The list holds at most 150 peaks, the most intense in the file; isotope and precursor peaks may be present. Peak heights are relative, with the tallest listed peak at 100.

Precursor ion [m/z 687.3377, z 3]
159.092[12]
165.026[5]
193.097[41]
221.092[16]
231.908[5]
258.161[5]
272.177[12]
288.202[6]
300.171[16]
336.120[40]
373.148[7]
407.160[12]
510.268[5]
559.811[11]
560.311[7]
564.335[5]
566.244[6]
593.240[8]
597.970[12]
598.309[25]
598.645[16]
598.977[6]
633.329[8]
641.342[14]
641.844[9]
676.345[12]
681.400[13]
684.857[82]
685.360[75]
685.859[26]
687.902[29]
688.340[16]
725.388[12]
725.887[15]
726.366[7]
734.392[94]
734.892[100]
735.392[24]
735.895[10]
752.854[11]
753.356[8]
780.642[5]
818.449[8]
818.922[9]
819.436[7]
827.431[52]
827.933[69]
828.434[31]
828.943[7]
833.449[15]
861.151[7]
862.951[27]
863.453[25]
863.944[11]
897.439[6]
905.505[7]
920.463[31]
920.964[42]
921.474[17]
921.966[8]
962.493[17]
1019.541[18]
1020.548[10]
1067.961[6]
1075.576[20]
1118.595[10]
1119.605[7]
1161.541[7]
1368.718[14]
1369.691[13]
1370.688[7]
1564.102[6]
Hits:
* GYN(+0.98)AWVSYVNSHGGLLGHK | confident
PTMs: deamidation on N3 | Error: +0.0 ppm | Share of listed intensity explained: 75% | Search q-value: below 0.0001 | Protein match: Leucine-binding protein domain-containing protein (FEAC_09740, A0A0D8FYA6) | Order not shown by the fragments: G1-Y2, G13-K19
Identified fragments: [(159.092, "immonium W"), (193.097, "a2+"), (221.092, "b2+"), (336.120, "b3+"), (407.160, "b4+"), (510.268, "y10++"), (559.811, "y11++"), (560.311, "y11++ 13C"), (593.240, "b5+"), (641.342, "y12++"), (641.844, "y12++ 13C"), (676.345, "y13-NH3++"), (681.400, "y7+"), (684.857, "y13++"), (685.360, "y13++ 13C"), (685.859, "y13++ 13C2"), (725.388, "y14-H2O++"), (725.887, "y14-NH3++"), (734.392, "y14++"), (734.892, "y14++ 13C"), (735.392, "y14++ 13C2"), (735.895, "y14++ 13C3"), (818.449, "y8+"), (818.922, "y15-NH3++"), (827.431, "y15++"), (827.933, "y15++ 13C"), (828.434, "y15++ 13C2"), (862.951, "y16++"), (863.453, "y16++ 13C"), (905.505, "y9+"), (920.463, "y17++"), (920.964, "y17++ 13C"), (921.474, "y17++ 13C2"), (1019.541, "y10+"), (1020.548, "y10+ 13C"), (1118.595, "y11+"), (1119.605, "y11+ 13C"), (1368.718, "y13+")]

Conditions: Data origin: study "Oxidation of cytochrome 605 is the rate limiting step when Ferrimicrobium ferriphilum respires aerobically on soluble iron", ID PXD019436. The sample originates from Ferrimicrobium acidiphilum DSM 19497. Sample conditions: strain: DSM 19497; material: cells. Proteolysis: trypsin. Mass spectrometer Orbitrap Fusion, fragmentation HCD.